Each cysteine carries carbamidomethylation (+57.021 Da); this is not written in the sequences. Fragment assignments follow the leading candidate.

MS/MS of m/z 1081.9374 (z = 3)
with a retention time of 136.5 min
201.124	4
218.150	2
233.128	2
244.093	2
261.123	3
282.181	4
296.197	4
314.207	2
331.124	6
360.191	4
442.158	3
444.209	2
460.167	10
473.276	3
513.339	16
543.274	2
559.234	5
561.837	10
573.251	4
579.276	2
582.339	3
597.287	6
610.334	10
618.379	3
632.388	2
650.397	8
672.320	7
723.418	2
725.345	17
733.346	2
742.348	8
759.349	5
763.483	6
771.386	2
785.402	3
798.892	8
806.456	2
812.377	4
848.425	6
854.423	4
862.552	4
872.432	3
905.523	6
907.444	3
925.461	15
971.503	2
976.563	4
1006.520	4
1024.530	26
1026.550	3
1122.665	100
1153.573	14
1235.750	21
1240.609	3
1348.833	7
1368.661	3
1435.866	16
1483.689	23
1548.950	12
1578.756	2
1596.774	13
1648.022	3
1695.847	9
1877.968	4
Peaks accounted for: 201.124 is y_2-NH3, 218.150 is y_2, 233.128 is internal PY-CO, 244.093 is internal QD, 261.123 is internal PY, 296.197 is internal PVV, 314.207 is internal ISL, 331.124 is internal SQD, 360.191 is internal PYV, 444.209 is internal VESQ, 460.167 is internal ESQD, 473.276 is internal LPYV, 513.339 is y_5, 561.837 is y_10++, 579.276 is b_5-H2O, 597.287 is b_5, 610.334 is internal PYVLH, 618.379 is y_11++, 650.397 is y_6, 725.345 is b_6, 733.346 is b_13-H2O++, 742.348 is b_13++, 763.483 is y_7, 798.892 is b_14++, 812.377 is b_7, 848.425 is b_15++, 862.552 is y_8, 907.444 is b_8-H2O, 925.461 is b_8, 1006.520 is b_9-H2O, 1024.530 is b_9, 1122.665 is y_10, 1153.573 is b_10, 1235.750 is y_11, 1240.609 is b_11, 1348.833 is y_12, 1368.661 is b_12, 1435.866 is y_13, 1483.689 is b_13, 1548.950 is y_14, 1578.756 is b_14-H2O, 1596.774 is b_14, 1648.022 is y_15, 1695.847 is b_15
Top hit: (-17.03)-QEDKLQSLVESQDLVISLLPYVLHPVVAK
Probability correct: 99%
Molecular formula: C149H243N35O45
Precursor error: +3.1 ppm
Bonds covered: 20 of 28
Precursor neutral mass: 3242.790 Da
Stretches of unproven order: Q1-L5, P20-Y21, P25-V27, A28-K29

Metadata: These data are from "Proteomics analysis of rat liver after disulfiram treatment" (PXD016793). Sample from Rattus norvegicus. Conditions of this sample: strain: Sprague-Dawley; material: liver; treatment: none (standard diet alone); dose: 0 mg/kg body weight; medium: standard diet; time: 12 weeks. Proteolytic enzyme: trypsin. Acquired on Q Exactive with HCD.